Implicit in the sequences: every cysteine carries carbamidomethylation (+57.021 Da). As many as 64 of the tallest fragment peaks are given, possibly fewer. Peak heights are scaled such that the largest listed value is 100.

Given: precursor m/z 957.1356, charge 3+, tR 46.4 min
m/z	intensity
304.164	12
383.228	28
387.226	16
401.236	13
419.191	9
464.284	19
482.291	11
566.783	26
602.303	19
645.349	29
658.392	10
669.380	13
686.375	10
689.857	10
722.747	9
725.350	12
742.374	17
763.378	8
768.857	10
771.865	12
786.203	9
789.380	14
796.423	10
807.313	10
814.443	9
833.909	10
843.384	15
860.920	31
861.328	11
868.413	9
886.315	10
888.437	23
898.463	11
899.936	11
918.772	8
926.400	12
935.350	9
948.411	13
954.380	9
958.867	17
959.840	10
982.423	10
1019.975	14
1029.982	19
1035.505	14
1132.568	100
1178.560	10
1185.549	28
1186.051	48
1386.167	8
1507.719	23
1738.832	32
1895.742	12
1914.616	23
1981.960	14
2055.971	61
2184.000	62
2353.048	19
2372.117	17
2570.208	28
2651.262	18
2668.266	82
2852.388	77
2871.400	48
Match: VTVSLWQGETQVASGTAPFGGEIIDER with a sodium ion in place of a proton (+21.982 Da); the site is not settled (0.40)
Ions assigned: {"304.164": "y2", "419.191": "y3", "645.349": "y5", "888.437": "y8", "1035.505": "y9", "1132.568": "y10", "566.783": "y10++", "602.303": "y11++", "2055.971": "y20", "2184.000": "y21", "1185.549": "y22++", "2570.208": "y24", "387.226": "b4", "686.375": "b6", "814.443": "b7", "1981.960": "b19", "1019.975": "y20-NH3++", "2353.048": "y22-NH3", "2651.262": "y25-H2O", "482.291": "b5-H2O", "796.423": "b7-H2O", "658.392": "a6", "401.236": "int. TVSL", "1186.051": "y22++ 13C"}

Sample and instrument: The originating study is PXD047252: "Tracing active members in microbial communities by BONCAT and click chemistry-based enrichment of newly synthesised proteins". Species listed for the study: Saccharomyces cerevisiae and Escherichia coli str. K-12 substr. W3110. Experimental condition: extract: newly synthesised protein eluate (amino acid-blocked streptavidin beads). Digestion of the proteins employed trypsin. Acquired on Bruker Daltonics timsTOF series.